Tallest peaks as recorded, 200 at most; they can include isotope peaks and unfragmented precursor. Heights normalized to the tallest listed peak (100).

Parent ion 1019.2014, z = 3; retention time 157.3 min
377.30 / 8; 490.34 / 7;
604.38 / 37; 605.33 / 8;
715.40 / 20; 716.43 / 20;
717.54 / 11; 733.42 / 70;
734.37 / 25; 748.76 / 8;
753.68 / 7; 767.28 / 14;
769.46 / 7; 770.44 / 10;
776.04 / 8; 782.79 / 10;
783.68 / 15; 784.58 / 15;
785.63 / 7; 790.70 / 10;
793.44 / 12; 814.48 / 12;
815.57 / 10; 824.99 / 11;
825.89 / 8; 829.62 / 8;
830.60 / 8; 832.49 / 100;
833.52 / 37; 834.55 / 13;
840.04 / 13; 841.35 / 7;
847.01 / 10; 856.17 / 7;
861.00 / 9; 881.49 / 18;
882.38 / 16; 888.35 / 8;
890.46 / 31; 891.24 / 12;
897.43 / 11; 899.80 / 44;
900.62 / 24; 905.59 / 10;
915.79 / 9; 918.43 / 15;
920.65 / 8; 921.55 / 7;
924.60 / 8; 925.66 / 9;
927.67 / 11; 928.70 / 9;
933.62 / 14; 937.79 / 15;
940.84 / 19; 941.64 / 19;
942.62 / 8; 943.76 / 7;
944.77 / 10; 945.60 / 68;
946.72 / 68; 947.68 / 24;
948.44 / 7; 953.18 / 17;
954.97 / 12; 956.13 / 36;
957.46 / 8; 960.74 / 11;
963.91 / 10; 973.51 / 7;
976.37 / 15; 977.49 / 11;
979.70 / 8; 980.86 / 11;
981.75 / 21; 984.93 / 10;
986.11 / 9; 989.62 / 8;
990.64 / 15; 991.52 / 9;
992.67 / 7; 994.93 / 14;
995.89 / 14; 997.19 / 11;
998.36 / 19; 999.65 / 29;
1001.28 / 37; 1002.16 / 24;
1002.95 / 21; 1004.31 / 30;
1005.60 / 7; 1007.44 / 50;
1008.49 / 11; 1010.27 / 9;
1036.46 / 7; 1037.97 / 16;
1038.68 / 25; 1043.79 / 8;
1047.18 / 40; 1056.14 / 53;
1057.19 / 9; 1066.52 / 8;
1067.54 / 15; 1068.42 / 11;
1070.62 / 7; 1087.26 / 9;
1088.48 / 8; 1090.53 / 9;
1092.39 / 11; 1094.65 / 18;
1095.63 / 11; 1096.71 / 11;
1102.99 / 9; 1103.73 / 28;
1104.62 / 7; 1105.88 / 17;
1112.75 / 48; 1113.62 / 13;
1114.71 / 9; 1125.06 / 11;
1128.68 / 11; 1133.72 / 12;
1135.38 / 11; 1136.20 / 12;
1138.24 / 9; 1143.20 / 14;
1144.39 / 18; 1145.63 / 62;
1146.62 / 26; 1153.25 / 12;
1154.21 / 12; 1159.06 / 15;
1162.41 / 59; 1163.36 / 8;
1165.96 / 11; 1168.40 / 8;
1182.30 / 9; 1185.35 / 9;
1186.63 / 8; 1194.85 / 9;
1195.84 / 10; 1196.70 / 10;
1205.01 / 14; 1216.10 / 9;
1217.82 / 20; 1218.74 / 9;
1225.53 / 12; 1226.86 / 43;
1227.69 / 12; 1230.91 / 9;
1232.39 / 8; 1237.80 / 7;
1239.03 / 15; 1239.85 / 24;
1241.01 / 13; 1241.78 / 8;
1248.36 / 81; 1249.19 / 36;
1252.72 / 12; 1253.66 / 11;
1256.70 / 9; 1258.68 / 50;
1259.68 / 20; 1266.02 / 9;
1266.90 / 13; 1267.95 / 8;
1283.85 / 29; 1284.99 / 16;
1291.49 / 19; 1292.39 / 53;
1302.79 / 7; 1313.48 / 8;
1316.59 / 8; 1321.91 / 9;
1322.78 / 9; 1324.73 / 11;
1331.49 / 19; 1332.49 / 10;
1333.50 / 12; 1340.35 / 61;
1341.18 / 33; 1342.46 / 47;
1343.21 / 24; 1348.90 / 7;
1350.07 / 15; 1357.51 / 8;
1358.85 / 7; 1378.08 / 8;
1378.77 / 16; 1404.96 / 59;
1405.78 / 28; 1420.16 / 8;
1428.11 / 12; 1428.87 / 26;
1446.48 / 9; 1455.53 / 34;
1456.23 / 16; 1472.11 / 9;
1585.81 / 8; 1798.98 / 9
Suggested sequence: ISTATSPITC[Propionamide]VSHTDLVIEAIVENLETK [tentative, 55%] / anything else [tentative, 45%]
Neutral mass: 3054.582 Da
Fragment ions:
377.30  y3 +ETK
490.34  y4 +L
604.38  y5 +N
733.42  y6 +E
832.49  y7 +V
945.60  y8 +I
1258.68  y11 +IEA
1005.60  y18 2+
1143.20  y20 2+ +TC[Propionamide]
1248.36  y22 2+ +PI
1342.46  y24 2+ +TS
899.80  b17 2+
1056.14  b20 2+ +IEA
1112.75  b21 2+ +I
1162.41  b22 2+ +V
1226.86  b23 2+ +E
1283.85  b24 2+ +N
1340.35  b25 2+ +L
1404.96  b26 2+ +E
1455.53  b27 2+ +T
715.40  y6-H2O
716.43  y6-NH3
814.48  y7-H2O
890.46  b17-H2O 2+
1047.18  b20-H2O 2+
793.44  b15 2+ or y14 2+
956.13  y17 2+ or b18 2+
1145.63  y10 or b11
1585.81  b15 or y14
605.33  y5 isotope
717.54  y6-NH3 isotope
734.37  y6 isotope
833.52  y7 isotope
1259.68  y11 isotope

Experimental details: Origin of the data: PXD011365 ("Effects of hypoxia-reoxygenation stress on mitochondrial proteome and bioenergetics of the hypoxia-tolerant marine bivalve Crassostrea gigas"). Organism(s): Magallana gigas. Proteolytic enzyme: trypsin. Frag. method: CID. Expect fragment mass errors of up to 0.5 m/z.